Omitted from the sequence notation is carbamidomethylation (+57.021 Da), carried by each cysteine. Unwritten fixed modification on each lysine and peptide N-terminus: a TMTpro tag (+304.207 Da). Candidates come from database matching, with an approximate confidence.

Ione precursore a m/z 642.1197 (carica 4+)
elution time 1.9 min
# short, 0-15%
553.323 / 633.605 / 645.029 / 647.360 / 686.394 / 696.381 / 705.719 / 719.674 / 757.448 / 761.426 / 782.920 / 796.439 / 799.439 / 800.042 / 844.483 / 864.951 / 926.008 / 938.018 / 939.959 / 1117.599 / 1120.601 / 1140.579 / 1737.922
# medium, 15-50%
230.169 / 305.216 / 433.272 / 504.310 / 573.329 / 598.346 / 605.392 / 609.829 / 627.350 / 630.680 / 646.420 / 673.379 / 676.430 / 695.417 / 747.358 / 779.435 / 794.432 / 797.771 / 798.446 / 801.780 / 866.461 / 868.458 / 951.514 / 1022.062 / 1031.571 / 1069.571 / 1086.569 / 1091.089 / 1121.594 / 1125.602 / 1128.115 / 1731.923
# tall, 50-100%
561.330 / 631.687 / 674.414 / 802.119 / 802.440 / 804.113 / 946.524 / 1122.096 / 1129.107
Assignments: 305.216: intact tag, 433.272: b2, 504.310: b3, 561.330: b4, 573.329: b12(3+), 605.392: y3, 630.680: b14(3+), 646.420: a5, 674.414: b5, 676.430: y4, 695.417: b9(2+), 705.719: b17(3+), 844.483: b7, 938.018: y13-17(2+), 946.524: y13(2+), 1031.571: y15(2+)
Best candidate: GAAGLP[Oxidation]GP[Oxidation]KGDRGDAGPK
Match confidence: 75%
Measured neutral mass: 2564.450 Da

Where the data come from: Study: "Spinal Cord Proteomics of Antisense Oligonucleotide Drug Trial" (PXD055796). Biological source: Homo sapiens. Recorded for this sample: run type: fraction series; material: spinal cord tissue; extract: high-pH reversed-phase peptide fraction; fraction: 05. enzyme=trypsin. MS/MS on Orbitrap Astral, fragmentation by HCD.